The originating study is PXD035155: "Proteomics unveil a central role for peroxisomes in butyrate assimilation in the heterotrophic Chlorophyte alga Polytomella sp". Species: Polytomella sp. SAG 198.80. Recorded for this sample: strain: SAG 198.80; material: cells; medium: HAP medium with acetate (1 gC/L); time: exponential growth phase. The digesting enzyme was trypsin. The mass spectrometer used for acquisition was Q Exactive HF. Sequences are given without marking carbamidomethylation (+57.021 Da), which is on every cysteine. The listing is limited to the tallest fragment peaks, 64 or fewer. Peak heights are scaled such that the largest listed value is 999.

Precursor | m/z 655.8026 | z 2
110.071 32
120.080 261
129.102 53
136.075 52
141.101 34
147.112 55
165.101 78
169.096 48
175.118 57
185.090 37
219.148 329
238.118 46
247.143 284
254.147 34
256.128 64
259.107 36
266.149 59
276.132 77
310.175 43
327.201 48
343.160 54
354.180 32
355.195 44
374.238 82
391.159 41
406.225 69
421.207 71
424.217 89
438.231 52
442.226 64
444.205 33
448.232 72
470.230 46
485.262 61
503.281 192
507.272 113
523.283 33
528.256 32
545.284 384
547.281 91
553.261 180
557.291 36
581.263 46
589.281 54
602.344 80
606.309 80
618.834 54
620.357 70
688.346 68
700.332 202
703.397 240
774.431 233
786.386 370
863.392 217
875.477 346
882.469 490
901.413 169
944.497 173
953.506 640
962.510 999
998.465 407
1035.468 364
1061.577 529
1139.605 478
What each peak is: 147.112 y1 +K; 310.175 y2 +Y; 438.231 y3 +Q; 553.261 y4 +D; 700.332 y5 +F; 863.392 y6 +Y; 1035.468 y8 +AT; 276.132 b2 +FQ; 129.102 y1-H2O; 421.207 y3-NH3; 259.107 b2-NH3; 120.080 imm(F); 136.075 imm(Y)
Best match: FQATYFDQYK
Est. probability: 0.99
Alternative assignments: none
Bonds covered: 7 of 9 | Protein match: acetate--CoA ligase (A6XGS5)